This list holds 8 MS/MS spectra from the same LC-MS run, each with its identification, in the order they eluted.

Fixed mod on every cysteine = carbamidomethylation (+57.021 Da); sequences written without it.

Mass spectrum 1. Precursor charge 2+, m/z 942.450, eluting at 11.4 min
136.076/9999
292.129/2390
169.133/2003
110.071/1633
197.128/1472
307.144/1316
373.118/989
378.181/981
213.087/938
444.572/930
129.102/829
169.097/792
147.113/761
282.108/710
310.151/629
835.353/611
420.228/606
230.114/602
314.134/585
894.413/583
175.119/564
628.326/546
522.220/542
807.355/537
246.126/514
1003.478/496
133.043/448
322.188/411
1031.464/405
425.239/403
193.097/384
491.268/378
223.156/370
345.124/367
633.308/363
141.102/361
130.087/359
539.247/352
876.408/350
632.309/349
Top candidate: AGYAPVLDCHTAHIACK
Match probability: 90%
Modifications: only the fixed ones
Molecular formula: C81H126N24O24S2
Bond coverage: 6 of 16
Peak assignments:
m/z 110.071: imm(H)
m/z 129.102: y1-H2O
m/z 130.087: y1-NH3
m/z 133.043: imm(C(cam))
m/z 136.076: imm(Y)
m/z 141.102: int AP-CO
m/z 147.113: y1
m/z 169.097: int AP
m/z 169.133: int PV-CO
m/z 197.128: int PV
m/z 292.129: b3
m/z 307.144: y2
m/z 310.151: int HTA
m/z 322.188: int AHI
m/z 378.181: y3
m/z 425.239: int PVLD
m/z 491.268: y4
m/z 628.326: y5

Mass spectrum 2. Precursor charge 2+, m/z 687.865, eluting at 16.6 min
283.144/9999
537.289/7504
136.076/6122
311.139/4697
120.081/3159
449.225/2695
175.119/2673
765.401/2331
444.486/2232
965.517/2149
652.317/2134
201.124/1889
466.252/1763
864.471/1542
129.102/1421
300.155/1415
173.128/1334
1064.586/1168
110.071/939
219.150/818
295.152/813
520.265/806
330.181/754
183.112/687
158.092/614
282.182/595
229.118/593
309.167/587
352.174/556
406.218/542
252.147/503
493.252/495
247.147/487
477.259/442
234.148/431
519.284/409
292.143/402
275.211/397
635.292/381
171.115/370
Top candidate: YFVTVIDAPGHR
Match probability: 99%
Modifications: none
Molecular formula: C64H95N17O17
Bond coverage: 8 of 11
Source protein: Elongation factor 1-alpha (CLF_109937, B1WA65)
Peak assignments:
m/z 110.071: imm(H)
m/z 120.081: imm(F)
m/z 136.076: imm(Y)
m/z 158.092: y1-NH3
m/z 173.128: int VT-CO
m/z 175.119: y1
m/z 183.112: int VT-H2O
m/z 201.124: int VT
m/z 229.118: int ID
m/z 283.144: a2
m/z 292.143: int PGH
m/z 295.152: y2-NH3
m/z 300.155: int IDA
m/z 311.139: b2
m/z 352.174: y3-NH3
m/z 449.225: y4-NH3
m/z 466.252: y4
m/z 520.265: y5-NH3
m/z 537.289: y5
m/z 635.292: y6-NH3
m/z 652.317: y6
m/z 765.401: y7
m/z 864.471: y8
m/z 965.517: y9
m/z 1064.586: y10

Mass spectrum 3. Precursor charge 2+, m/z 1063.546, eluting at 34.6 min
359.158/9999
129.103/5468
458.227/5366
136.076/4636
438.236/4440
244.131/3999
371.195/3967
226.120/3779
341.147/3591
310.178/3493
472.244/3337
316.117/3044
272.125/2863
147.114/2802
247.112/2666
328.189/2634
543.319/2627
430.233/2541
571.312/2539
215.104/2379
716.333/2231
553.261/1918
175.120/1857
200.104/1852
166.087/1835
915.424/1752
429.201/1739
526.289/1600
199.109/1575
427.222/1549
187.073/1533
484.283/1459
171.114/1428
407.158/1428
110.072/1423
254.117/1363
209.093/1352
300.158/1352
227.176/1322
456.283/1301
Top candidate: DKDVIILGEEVAQYDGAYK
Match probability: 99%
Modifications: none
Molecular formula: C95H148N22O33
Bond coverage: 10 of 18
Source protein: Pyruvate dehydrogenase E1 component subunit beta (CSKR_103971, A0A8T1M837)
Peak assignments:
m/z 129.103: y1-H2O
m/z 136.076: imm(Y)
m/z 147.114: y1
m/z 171.114: int LG
m/z 187.073: int GE
m/z 200.104: int AQ
m/z 215.104: int DV
m/z 226.120: b2-H2O
m/z 227.176: int II
m/z 244.131: b2
m/z 300.158: int LGE
m/z 310.178: y2
m/z 316.117: int GEE
m/z 328.189: int DVI
m/z 341.147: b3-H2O
m/z 359.158: b3
m/z 407.158: int QYD
m/z 429.201: int LGEE
m/z 430.233: a4
m/z 438.236: y4
m/z 456.283: int KDVI
m/z 458.227: b4
m/z 543.319: a5
m/z 553.261: y5
m/z 571.312: b5
m/z 716.333: y6
m/z 915.424: y8

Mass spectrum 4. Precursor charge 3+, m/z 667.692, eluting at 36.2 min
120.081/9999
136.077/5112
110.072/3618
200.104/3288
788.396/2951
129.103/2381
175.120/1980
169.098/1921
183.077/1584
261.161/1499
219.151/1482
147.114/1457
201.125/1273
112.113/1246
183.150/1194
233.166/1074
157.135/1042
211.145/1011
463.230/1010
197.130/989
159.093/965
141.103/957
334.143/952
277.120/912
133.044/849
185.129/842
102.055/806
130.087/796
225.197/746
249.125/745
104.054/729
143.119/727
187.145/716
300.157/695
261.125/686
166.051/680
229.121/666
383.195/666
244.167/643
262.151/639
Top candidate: AIAELGIYPAVDPLDSNSR
Match probability: 90%
Modifications: none
Molecular formula: C88H141N23O30
Bond coverage: 5 of 18
Peak assignments:
m/z 102.055: imm(E)
m/z 136.077: imm(Y)
m/z 157.135: a2
m/z 175.120: y1
m/z 185.129: b2
m/z 262.151: y2
m/z 300.157: int ELG
m/z 383.195: int PAVD
m/z 463.230: y4
m/z 788.396: y7

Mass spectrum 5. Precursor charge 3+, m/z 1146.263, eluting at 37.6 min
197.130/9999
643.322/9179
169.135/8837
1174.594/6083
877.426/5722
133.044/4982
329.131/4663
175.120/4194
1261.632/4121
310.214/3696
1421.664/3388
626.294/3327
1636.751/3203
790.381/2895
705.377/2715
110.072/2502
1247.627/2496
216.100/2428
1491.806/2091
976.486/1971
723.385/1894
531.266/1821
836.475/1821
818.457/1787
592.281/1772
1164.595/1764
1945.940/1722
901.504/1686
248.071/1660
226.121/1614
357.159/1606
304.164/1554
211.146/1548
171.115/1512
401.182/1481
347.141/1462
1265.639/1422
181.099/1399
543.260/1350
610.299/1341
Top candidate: VSCPVIGGHSGITILPVISQCSPTVSFPQNER
Match probability: 90%
Modifications: only the fixed ones
Molecular formula: C149H242N42O47S2
Bond coverage: 15 of 31
Peak assignments:
m/z 110.072: imm(H)
m/z 133.044: imm(C(cam))
m/z 169.135: int PV-CO
m/z 171.115: int IG
m/z 175.120: y1
m/z 197.130: int PV
m/z 211.146: int LP
m/z 216.100: int SQ
m/z 226.121: int PQ
m/z 248.071: int SC
m/z 304.164: y2
m/z 310.214: int PVI
m/z 329.131: b3-H2O
m/z 347.141: b3
m/z 357.159: int CPV
m/z 401.182: y3-NH3
m/z 543.260: b5
m/z 626.294: y5-NH3
m/z 643.322: y5
m/z 790.381: y6
m/z 877.426: y7
m/z 976.486: y8
m/z 1164.595: b12
m/z 1174.594: y10
m/z 1247.627: b13-H2O
m/z 1261.632: y11
m/z 1265.639: b13
m/z 1421.664: y12
m/z 1491.806: b15
m/z 1636.751: y14
m/z 1945.940: y17

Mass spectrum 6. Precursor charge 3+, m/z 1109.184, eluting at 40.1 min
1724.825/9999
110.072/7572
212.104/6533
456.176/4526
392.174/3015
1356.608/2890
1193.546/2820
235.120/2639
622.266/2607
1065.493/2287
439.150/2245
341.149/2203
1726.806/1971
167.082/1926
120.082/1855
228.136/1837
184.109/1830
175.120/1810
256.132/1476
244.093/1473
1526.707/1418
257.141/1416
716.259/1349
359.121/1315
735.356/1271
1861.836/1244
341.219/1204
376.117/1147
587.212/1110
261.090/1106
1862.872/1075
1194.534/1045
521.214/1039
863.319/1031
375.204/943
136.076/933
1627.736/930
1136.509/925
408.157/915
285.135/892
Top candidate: AGVPNEDMEFVQFHPTGIYGAGCLITEGCR
Match probability: 90%
Modifications: only the fixed ones
Molecular formula: C144H217N39O46S3
Bond coverage: 14 of 29
Source protein: Succinate dehydrogenase flavoprotein subunit 1 SDH1 (CSKR_112810, A0A8T1MTS0)
Peak assignments:
m/z 110.072: imm(H)
m/z 120.082: imm(F)
m/z 136.076: imm(Y)
m/z 175.120: y1
m/z 184.109: int PN-CO
m/z 212.104: int PN
m/z 228.136: b3
m/z 235.120: int HP
m/z 244.093: int NE
m/z 256.132: int PTG
m/z 257.141: int FH-CO
m/z 261.090: int ME
m/z 285.135: int FH
m/z 341.149: int PNE
m/z 359.121: int NED
m/z 375.204: int FVQ
m/z 376.117: int EDM
m/z 392.174: y3
m/z 456.176: int PNED
m/z 521.214: y4
m/z 622.266: y5
m/z 716.259: int PNEDME
m/z 735.356: y6
m/z 1065.493: y9
m/z 1136.509: y10
m/z 1193.546: y11
m/z 1356.608: y12
m/z 1526.707: y14
m/z 1627.736: y15
m/z 1724.825: y16
m/z 1861.836: y17

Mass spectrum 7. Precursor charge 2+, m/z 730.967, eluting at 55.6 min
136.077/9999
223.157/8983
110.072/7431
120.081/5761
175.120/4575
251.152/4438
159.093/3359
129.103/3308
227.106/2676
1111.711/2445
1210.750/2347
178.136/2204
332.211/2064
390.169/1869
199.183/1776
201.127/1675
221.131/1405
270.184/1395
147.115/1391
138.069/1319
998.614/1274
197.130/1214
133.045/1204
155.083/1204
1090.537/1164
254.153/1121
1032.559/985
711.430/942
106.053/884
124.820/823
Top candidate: HIVLGLIWQLIR
Match probability: 90%
Modifications: none
Molecular formula: C71H117N19O14
Bond coverage: 4 of 11
Source protein: Plastin-2 (CSKR_110003, A0A8T1MQR3)
Peak assignments:
m/z 110.072: imm(H)
m/z 159.093: imm(W)
m/z 175.120: y1
m/z 223.157: a2
m/z 251.152: b2
m/z 270.184: int VLG
m/z 332.211: b3-H2O
m/z 998.614: y8
m/z 1111.711: y9
m/z 1210.750: y10

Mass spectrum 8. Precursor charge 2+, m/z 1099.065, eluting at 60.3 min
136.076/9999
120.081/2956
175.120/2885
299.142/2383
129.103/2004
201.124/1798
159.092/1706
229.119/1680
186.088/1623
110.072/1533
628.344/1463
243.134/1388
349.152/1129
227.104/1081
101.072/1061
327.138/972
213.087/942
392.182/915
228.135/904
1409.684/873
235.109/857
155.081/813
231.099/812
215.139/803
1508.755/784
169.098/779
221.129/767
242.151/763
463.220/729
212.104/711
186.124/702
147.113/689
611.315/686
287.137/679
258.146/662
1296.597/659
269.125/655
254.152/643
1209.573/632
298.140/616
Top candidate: DLYANIVLSGGSTMFPGIADR
Match probability: 90%
Modifications: none
Molecular formula: C97H153N25O31S
Bond coverage: 5 of 20
Peak assignments:
m/z 120.081: imm(F)
m/z 136.076: imm(Y)
m/z 155.081: int PG
m/z 175.120: y1
m/z 186.088: int AN
m/z 201.124: a2
m/z 228.135: int NI
m/z 229.119: b2
m/z 235.109: int YA
m/z 242.151: int GIA
m/z 258.146: int LSG
m/z 349.152: int YAN
m/z 392.182: b3
m/z 463.220: b4
m/z 611.315: y6-NH3
m/z 628.344: y6

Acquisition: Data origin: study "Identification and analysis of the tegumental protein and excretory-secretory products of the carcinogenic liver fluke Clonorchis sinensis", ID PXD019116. The study's record names Rattus norvegicus and Clonorchis sinensis. Proteome characterisation of adult Clonorchis sinensis liver flukes, a carcinogenic parasite, to find excretory-secretory products, tegument proteins and outer surface proteins. Three fractions were each analysed once: 6-h culture supernatant, sequentially extracted tegument, and surface-biotinylated proteins purified by streptavidin. Sample details: time: adult stage. Proteolytic enzyme: trypsin. For these measurements the instrument was LTQ Orbitrap Elite.